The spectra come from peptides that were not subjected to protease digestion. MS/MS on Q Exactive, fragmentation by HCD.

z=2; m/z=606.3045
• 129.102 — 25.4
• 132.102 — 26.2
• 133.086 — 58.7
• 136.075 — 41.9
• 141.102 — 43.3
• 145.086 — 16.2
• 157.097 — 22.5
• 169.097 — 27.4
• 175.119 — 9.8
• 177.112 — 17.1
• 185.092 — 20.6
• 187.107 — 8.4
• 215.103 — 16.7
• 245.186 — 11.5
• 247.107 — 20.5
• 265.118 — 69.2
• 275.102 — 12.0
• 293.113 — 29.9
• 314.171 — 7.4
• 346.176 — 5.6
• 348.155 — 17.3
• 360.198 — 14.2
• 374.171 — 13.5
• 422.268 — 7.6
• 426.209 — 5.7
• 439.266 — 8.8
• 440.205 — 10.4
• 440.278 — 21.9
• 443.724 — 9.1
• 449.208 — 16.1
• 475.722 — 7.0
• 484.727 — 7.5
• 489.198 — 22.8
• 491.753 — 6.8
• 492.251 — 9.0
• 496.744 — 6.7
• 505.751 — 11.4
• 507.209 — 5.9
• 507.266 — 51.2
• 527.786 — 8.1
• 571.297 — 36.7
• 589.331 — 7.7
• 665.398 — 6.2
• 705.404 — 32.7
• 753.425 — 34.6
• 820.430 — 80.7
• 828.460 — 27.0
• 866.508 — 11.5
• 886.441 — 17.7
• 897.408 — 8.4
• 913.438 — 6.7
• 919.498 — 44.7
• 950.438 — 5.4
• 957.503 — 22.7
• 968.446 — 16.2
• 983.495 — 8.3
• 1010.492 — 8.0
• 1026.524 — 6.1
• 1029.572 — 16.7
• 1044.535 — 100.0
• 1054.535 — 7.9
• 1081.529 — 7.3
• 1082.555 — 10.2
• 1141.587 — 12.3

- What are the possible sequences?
  EYVDVVFANR
Confidence: confident
Other contenders: none

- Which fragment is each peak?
  * 820.430 = y7
* 265.118 = a2
* 507.266 = y4
* 919.498 = y8
* 136.075 = imm(Y)
* 705.404 = y6
* 293.113 = b2
* 489.198 = b4-H2O
* 360.198 = y3
* 374.171 = b3-H2O
* 275.102 = b2-H2O
* 1082.555 = y9
* 175.119 = y1
* 314.171 = internal VDV
* 507.209 = b4

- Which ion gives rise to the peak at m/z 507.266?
  The signal at m/z 507.266 is annotated y4: the last 4 residues (FANR), charge 1+.

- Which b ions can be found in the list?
  b2 and b4.

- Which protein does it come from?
  Voltage-gated potassium channel subunit beta-1 (KCNAB1, Q14722), residues 202 to 211 (not unique: other genes encoding it, 1).